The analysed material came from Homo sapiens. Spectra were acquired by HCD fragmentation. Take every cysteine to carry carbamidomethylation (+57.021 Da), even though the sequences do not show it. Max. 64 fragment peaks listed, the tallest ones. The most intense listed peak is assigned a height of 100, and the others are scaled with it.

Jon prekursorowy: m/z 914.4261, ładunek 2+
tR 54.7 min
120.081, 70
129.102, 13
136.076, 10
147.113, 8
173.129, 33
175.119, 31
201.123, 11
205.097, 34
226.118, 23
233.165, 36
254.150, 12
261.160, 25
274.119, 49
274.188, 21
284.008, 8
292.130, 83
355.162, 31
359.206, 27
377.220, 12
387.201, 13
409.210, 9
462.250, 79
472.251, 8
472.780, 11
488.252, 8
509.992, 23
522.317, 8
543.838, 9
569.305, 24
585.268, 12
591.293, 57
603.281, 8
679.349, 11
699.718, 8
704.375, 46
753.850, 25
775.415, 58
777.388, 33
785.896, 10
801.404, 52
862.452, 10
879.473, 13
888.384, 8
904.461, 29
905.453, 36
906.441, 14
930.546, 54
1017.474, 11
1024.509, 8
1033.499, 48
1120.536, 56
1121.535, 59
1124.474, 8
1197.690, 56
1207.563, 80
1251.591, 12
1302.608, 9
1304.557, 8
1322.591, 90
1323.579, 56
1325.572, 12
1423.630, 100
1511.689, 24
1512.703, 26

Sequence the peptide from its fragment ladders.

The precursor ion at m/z 914.4261 carries charge 2+, so its neutral mass is 1826.838 Da.

Series: y; read from: C-terminus; start: water plus a proton (19.018):
y1 175.119: +156.101 = R
y2 274.188: +99.069 = V
y4 462.250: +188.062 = a gap (could be G + M, or S + T, in either order)
y5 591.293: +129.043 = E
y6 704.375: +113.082 = L/I
y7 775.415: +71.040 = A
y8 904.461: +129.046 = E
y9 1033.499: +129.038 = E
y10 1120.536: +87.037 = S
y11 1207.563: +87.027 = S
y12 1322.591: +115.028 = D
MH+ exceeds the last y ion by 505.25, corresponding to a gap (residues unknown)

Take a proton (1.007) as the start and read the b series from the N-terminus:
b2 205.097: +204.090 = a gap (could be F + G, in either order)
b3 292.130: +87.033 = S
b ion 1124.474: +832.344 = a gap (residues unknown)
b ion 1423.630: +299.156 = a gap (could be L/I + W, in either order)
From the end of the b ladder to the whole peptide (MH+, less water): 386.20 = a gap (residues unknown)

Joining the ladders at b 292.130 and y 1322.591: 214.13 = a gap (could be L/I + T, in either order)
Joining the ladders at b 1423.630 and y 462.250: 57.03 = G
Joining the ladders at b 1423.630 and y 274.188: 131.03 = M

What the steps support is (204.090 Da)S(214.13 Da)DSSEEALEGMVR; they leave the rest open. Any L could be I.

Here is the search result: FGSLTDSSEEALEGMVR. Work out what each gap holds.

FG accounts for the 204.090 gap (calc. 204.090).
LT accounts for the 214.13 gap (calc. 214.132).
Peptide mass: 1826.836 Da (calculated).

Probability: 0.99
What each peak is: 120.081 imm(F), 173.129 int. SL-CO, 175.119 y1, 201.123 int. SL, 205.097 b2, 274.119 b3-H2O, 274.188 y2, 292.130 b3, 387.201 b4-H2O, 462.250 y4, 488.252 b5-H2O, 591.293 y5, 603.281 b6-H2O, 704.375 y6, 775.415 y7, 904.461 y8, 1033.499 y9, 1120.536 y10, 1121.535 y10 M+1, 1124.474 b11, 1207.563 y11, 1322.591 y12, 1423.630 b14